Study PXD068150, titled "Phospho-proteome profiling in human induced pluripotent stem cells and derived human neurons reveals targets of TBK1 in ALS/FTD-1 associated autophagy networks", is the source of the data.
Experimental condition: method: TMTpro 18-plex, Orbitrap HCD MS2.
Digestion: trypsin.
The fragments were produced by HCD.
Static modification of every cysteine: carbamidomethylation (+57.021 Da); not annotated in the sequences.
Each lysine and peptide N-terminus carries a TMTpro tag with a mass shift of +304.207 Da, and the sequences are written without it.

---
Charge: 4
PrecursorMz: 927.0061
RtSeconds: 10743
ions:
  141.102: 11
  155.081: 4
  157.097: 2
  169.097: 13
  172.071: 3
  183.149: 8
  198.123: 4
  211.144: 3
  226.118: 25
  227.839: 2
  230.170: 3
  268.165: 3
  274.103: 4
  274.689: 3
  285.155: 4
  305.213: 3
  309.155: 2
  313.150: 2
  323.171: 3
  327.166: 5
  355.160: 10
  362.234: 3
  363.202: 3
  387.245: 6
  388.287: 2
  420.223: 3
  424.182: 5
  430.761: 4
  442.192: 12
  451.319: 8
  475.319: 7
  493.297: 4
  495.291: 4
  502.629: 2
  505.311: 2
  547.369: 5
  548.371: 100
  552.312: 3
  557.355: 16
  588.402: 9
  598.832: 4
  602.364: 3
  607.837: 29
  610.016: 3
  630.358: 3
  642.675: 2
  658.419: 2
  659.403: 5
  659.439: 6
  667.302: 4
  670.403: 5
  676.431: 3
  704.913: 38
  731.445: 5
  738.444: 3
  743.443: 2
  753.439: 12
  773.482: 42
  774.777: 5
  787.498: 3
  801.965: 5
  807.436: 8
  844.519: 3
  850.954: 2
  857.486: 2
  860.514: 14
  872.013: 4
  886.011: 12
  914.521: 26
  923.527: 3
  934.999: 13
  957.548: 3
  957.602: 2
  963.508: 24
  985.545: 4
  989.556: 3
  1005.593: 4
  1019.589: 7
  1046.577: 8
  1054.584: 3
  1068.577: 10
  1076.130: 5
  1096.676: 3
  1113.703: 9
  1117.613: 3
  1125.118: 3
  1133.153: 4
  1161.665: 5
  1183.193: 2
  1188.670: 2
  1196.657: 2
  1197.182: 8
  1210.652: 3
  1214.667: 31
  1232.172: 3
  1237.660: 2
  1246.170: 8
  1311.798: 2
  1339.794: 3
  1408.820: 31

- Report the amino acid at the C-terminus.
  K, that is, lysine.

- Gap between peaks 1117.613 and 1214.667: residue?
  The spacing comes out at 97.054. That corresponds to proline (P), residue mass 97.053.

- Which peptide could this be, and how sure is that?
  GLLAQGLRPES(ph)PPPAGPLLNGAPAGESPQPK (confident, 99%)

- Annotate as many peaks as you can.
  141.102,internal PA-CO
155.081,internal GP
169.097,internal PA
172.071,internal NG
183.149,internal PL-CO
198.123,internal PQ-CO
211.144,internal PL
226.118,internal PQ
268.165,internal GPL
274.103,internal GES
274.689,y2^2
285.155,internal LNG
305.213,tag ion
313.150,internal SPQ
323.171,internal PQP
355.160,internal PAGE
362.234,b1
363.202,internal PPPA
387.245,y4^2
420.223,internal PPPAG
430.761,y5^2
442.192,internal ESPQ
451.319,y1
475.319,b2
495.291,internal PLLNG
548.371,y2
557.355,b8^2
588.402,b3
598.832,y9-H2O^2
607.837,y9^2
658.419,y3-H2O
659.403,y3-NH3
659.439,b4
670.403,b10^2
676.431,y3
704.913,b11-H3PO4^2
753.439,b12-H3PO4^2
773.482,y4
787.498,b5
801.965,b13-H3PO4^2
844.519,b6
850.954,b13^2
860.514,y5
886.011,b15-H3PO4^2
914.521,b16-H3PO4^2
934.999,b15^2
957.602,b7
963.508,b16^2
989.556,y6
1019.589,b18-H3PO4^2
1046.577,y7
1068.577,b18^2
1076.130,b19-H3PO4^2
1096.676,b8-NH3
1113.703,b8
1117.613,y8
1125.118,b19^2
1133.153,b20-H3PO4^2
1161.665,b21-H3PO4^2
1196.657,y9-H2O
1197.182,b22-H3PO4^2
1210.652,b21^2
1214.667,y9
1237.660,b22-NH3^2
1246.170,b22^2
1311.798,a10
1339.794,b10
1408.820,b11-H3PO4

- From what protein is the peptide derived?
  Protein Niban 2 (NIBAN2, Q96TA1), residues 655 to 685.

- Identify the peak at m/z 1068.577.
  m/z 1068.577 is identified as b18^2, representing the first 18 residues (GLLAQGLRPESPPPAGPL), charge 2+.

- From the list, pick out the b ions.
  b1, b2, b3, b4, b5, b6, b7, b8, b10, b13, b15, b16, b18, b19, b21 and b22.